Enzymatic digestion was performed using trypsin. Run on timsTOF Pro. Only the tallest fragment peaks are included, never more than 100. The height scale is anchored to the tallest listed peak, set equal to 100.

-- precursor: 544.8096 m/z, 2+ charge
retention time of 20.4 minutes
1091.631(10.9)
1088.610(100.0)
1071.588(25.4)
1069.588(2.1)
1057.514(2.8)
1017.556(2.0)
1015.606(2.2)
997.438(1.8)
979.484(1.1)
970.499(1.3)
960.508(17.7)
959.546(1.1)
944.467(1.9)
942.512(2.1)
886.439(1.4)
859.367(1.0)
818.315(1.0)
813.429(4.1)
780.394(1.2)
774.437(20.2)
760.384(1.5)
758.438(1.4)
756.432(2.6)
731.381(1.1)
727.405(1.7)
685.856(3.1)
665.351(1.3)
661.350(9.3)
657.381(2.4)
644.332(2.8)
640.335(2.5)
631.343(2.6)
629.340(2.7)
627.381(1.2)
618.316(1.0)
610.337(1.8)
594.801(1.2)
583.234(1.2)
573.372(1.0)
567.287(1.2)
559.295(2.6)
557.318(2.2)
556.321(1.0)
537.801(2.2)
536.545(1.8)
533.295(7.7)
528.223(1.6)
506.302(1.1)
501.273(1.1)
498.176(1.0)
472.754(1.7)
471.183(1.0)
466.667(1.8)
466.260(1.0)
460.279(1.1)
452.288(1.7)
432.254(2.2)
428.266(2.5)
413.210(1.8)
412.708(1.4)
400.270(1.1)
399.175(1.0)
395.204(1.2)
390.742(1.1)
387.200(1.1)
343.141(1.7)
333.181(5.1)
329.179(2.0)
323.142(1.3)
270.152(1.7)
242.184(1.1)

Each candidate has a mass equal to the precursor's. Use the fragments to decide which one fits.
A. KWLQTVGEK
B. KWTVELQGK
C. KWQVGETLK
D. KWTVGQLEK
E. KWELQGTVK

KWLQTVGEK, candidate A. How many b and y ions match? 10 for A, 4 for B, 3 for C, 3 for D and 4 for E.

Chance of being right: 99%
Explained peaks: 270.152 -> b4-NH3²⁺ | 333.181 -> y3 | 400.270 -> a3 | 428.266 -> b3 | 533.295 -> y5 | 556.321 -> b4 | 640.335 -> b5-NH3 | 644.332 -> y6-NH3 | 657.381 -> b5 | 661.350 -> y6 | 756.432 -> b6 | 774.437 -> y7 | 942.512 -> b8 | 960.508 -> y8 | 1088.610 -> p